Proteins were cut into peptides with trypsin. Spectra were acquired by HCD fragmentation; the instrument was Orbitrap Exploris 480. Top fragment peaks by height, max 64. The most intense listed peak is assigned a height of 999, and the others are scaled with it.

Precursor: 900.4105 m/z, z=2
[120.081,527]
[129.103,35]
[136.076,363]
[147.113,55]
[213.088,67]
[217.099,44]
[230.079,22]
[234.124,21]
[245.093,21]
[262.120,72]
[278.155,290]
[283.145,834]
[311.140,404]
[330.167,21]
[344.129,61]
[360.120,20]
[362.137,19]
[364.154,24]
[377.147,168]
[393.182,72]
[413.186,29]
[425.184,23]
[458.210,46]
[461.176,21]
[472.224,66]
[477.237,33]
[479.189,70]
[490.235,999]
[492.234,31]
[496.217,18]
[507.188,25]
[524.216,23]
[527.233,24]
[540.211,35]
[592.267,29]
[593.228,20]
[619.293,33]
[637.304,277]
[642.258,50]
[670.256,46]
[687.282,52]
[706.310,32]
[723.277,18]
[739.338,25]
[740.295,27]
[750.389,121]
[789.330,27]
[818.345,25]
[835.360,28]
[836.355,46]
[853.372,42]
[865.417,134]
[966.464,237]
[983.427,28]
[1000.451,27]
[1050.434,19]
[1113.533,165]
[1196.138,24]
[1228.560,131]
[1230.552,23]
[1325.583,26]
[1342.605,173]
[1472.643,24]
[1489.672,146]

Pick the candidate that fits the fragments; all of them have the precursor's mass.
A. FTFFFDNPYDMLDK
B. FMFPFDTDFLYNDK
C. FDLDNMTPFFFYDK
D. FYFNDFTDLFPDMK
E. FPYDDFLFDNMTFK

D, that is, FYFNDFTDLFPDMK.

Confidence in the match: 0.99
What each peak is: 120.081: immonium F, 129.103: y1-H2O, 136.076: immonium Y, 147.113: y1, 213.088: int(PD), 230.079: int(ND), 234.124: int(FN-CO), 262.120: int(FN), 278.155: y2, 283.145: a2, 311.140: b2, 330.167: int(TDL), 344.129: int(PDM), 364.154: int(DFT), 377.147: int(FND), 393.182: y3, 425.184: int(YFN), 458.210: b3, 472.224: y4-H2O, 477.237: int(FTDL), 490.235: y4, 524.216: int(FNDF), 540.211: int(YFND), 619.293: y5-H2O, 637.304: y5, 670.256: b5-NH3, 687.282: b5, 750.389: y6, 865.417: y7, 966.464: y8, 1050.434: b8, 1113.533: y9, 1228.560: y10, 1325.583: y11-NH3, 1342.605: y11, 1472.643: y12-NH3, 1489.672: y12